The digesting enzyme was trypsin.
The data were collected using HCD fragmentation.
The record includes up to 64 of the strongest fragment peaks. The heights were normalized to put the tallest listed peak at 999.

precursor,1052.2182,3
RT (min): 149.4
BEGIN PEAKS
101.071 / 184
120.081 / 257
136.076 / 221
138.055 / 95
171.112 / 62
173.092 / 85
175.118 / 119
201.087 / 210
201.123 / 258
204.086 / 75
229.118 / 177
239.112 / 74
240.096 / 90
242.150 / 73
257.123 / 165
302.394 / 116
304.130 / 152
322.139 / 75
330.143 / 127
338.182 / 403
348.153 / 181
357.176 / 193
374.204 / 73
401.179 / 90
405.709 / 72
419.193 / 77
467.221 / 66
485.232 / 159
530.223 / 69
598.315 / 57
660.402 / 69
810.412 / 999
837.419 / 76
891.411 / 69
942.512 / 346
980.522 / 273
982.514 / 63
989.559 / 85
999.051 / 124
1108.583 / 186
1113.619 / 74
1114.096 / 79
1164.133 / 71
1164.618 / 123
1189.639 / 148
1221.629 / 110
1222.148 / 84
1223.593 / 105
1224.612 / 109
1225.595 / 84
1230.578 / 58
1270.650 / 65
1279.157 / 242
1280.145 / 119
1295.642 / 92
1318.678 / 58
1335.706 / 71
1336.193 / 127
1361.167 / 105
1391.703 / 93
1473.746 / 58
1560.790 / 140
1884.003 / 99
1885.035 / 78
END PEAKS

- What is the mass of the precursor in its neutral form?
  It is 3153.633 Da, since (m/z − 1.00728) × 3 gives that value.

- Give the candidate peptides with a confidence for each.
  DLQQLDDTTQLPLLSHFAETVEGLTTIR, high, 99%

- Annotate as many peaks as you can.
  imm(Q) 101.071, imm(F) 120.081, y1 175.118, a2 201.123, b2 229.118, internal FAE-H2O 330.143, internal LSH 338.182, internal FAE 348.153, b3 357.176, b4-H2O 467.221, b4 485.232, b5 598.315, y6 660.402, y17++ 942.512, y9 989.559, y18++ 999.051, y20++ 1113.619, y21++ 1164.133, y21++ isotope 1164.618, y11 1189.639, y22++ 1221.629, y22++ isotope 1222.148, y23-NH3++ 1270.650, y23++ 1279.157, y12-H2O 1318.678, y24++ 1335.706, y24++ isotope 1336.193, y13 1473.746, y14 1560.790, y17 1884.003, y17 isotope 1885.035

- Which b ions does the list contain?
  b2, b3, b4 and b5.

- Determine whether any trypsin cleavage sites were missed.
  No site was missed.

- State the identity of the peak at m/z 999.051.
  The ion y18++ accounts for m/z 999.051: the last 18 residues (LPLLSHFAETVEGLTTIR), charge 2+.

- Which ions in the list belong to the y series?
  y1, y6, y9, y11, y13, y14, y17, y18, y20, y21, y22, y23 and y24.